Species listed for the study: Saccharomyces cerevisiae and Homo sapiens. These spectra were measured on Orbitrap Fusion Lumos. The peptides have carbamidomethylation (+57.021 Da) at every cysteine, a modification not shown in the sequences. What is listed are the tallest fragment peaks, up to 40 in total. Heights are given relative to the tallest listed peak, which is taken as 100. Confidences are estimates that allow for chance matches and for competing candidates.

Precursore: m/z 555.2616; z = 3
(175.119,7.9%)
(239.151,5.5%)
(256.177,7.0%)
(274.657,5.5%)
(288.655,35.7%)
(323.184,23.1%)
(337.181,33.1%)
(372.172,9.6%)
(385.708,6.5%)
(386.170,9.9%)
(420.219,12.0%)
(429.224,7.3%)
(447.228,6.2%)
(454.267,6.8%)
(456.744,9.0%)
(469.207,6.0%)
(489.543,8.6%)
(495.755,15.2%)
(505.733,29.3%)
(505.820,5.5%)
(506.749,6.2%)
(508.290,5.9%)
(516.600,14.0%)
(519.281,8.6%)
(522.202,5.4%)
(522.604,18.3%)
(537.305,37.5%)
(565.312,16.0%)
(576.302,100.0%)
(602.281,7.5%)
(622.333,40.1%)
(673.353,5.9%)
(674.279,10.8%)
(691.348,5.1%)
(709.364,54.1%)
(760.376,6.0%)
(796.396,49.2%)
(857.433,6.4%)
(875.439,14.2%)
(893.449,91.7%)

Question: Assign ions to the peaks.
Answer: y1 175.119, b2-NH3 239.151, b2 256.177, b6-H3PO4++ 288.655, b7-H3PO4++ 337.181, b8-H3PO4++ 385.708, b7++ 386.170, b9-H3PO4++ 429.224, y9++ 447.228, b9-H2O++ 469.207, y10++ 495.755, y4 508.290, b5-H3PO4 519.281, p-H3PO4+++ 522.604, y5 565.312, b6-H3PO4 576.302, y6 622.333, b7-H3PO4 673.353, b6 674.279, y7-H2O 691.348, y7 709.364, y8 796.396, b9-H3PO4 857.433, y9-H2O 875.439, y9 893.449

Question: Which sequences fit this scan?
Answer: VRHGS(ph)GPPSSGGGLYR
P(correct): 99%

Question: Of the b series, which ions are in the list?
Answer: b2, b6 and b7.

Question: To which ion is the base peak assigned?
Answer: The peak at m/z 576.302 comes from b6-H3PO4, that is, the first 6 residues (VRHGSG), charge 1+ after loss of phosphoric acid.